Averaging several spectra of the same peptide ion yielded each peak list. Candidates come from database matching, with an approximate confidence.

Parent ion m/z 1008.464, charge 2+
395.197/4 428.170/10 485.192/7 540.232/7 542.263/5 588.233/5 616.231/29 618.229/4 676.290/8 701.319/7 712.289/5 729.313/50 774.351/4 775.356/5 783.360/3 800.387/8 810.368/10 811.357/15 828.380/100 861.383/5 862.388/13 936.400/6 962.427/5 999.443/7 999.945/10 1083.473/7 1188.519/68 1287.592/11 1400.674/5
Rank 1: DPNTGMLVPETSTMFYGR
Confidence: almost certain
Runners-up: none in contention
Modified residues: none
Molecular formula: C87H134N22O29S2
Calculated monoisotopic mass: 2014.9128 Da
Backbone bonds with an ion: 10 of 17
Order taken from the database: D1-T4, P9-E10, T13-M14, Y16-R18
Assignments: 395.20 y3, 428.17 b4, 485.19 b5, 542.26 y4, 588.23 a6, 616.23 b6, 701.32 a7, 712.29 b7-NH3, 729.31 b7, 774.35 y6, 800.39 a8, 810.37 b8-H2O, 811.36 b8-NH3, 828.38 b8, 861.38 y7, 962.43 y8, 999.44 parent-H2O(2+), 999.95 parent-NH3(2+), 1188.52 y10, 1287.59 y11, 1400.67 y12

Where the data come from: The sample was sourced from Zea mays. Fragmentation by CID.